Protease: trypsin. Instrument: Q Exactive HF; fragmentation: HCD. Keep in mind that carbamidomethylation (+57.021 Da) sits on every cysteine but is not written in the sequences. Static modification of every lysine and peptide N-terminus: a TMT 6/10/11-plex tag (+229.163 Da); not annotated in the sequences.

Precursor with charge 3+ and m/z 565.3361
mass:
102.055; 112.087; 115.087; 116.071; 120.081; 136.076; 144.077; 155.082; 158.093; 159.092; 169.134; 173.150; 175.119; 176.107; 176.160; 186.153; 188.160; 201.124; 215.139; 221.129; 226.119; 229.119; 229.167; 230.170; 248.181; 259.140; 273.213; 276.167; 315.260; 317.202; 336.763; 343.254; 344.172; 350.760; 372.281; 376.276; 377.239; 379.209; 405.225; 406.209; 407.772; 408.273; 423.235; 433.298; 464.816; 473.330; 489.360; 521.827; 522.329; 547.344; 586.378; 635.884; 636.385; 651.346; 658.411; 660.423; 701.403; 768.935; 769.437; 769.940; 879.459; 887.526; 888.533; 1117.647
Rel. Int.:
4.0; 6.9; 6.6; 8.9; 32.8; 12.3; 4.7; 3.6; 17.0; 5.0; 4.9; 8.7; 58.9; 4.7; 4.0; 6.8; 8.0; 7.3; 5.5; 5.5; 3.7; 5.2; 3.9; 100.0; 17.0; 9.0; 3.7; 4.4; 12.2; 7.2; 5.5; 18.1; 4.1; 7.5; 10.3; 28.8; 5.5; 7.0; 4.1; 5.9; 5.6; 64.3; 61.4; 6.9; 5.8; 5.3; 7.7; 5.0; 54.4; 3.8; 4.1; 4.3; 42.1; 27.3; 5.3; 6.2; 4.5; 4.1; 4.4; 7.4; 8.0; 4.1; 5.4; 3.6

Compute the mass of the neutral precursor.
The value is 1692.986 Da, the product of (m/z − 1.00728) and 3.

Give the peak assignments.
175.12 [y1 +R]; 276.17 [y2 +T]; 423.24 [y3 +F]; 651.35 [y5 +LD]; 879.46 [y7 +LD]; 343.25 [b1 +L]; 350.76 [b2^2 +K]; 408.27 [b3^2 +D]; 464.82 [b4^2 +L]; 522.33 [b5^2 +D]; 636.39 [b7^2 +LD]; 158.09 [y1-17]; 259.14 [y2-17]; 405.23 [y3-18]; 406.21 [y3-17]; 701.40 [b8-17^2]; 315.26 [a1]; 201.12 [DL-28 internal]; 229.12 [DL internal]; 586.38 [KDL internal]; 112.09 [Imm-R-17]; 120.08 [Imm-F]; 230.17 [cleaved tag]

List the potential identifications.
- LKDLDLDFTR, probability 99%